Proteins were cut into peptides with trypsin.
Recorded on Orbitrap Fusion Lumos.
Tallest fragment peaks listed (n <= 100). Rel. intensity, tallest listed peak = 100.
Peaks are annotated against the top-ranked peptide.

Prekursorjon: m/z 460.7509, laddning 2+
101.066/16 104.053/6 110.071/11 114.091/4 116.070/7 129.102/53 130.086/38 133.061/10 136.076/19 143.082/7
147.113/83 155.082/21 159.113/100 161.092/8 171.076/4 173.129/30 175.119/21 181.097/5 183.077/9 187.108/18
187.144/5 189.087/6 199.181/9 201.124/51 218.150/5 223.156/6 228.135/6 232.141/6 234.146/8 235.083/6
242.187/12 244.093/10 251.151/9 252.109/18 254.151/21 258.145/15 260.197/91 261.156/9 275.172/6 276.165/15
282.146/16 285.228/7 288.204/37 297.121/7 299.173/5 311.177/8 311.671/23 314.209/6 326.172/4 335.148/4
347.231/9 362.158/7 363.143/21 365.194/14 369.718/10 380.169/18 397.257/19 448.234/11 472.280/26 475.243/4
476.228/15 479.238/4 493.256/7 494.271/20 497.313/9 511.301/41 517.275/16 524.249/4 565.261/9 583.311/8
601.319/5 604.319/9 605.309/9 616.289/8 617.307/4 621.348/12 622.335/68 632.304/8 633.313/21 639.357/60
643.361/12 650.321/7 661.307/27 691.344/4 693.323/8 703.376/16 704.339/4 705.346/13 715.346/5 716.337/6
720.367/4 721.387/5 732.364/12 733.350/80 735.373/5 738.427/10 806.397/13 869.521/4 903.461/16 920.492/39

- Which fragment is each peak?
  147.11 is y(1) +K | 260.20 is y(2) +I | 397.26 is y(3) +H | 511.30 is y(4) +N | 639.36 is y(5) +Q | 738.43 is y(6) +V | 369.72 is y(6)(2+) | 183.08 is b(2) +[-17.0265]-QA | 282.15 is b(3) +V | 524.25 is b(5) +QN | 661.31 is b(6) +H | 129.10 is y(1)-H2O | 130.09 is y(1)-NH3 | 242.19 is y(2)-H2O | 494.27 is y(4)-NH3 | 622.34 is y(5)-NH3 | 311.67 is y(5)-NH3(2+) | 155.08 is a(2) | 254.15 is a(3) | 633.31 is a(6) | 920.49 is precursor | 299.17 is int(AVQ) | 365.19 is int(NHI) | 380.17 is int(QNH) | 479.24 is int(VQNH) | 493.26 is int(QNHI) | 110.07 is Imm-H

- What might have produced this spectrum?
  1) [-17.0265]-QAVQNHIK, 99%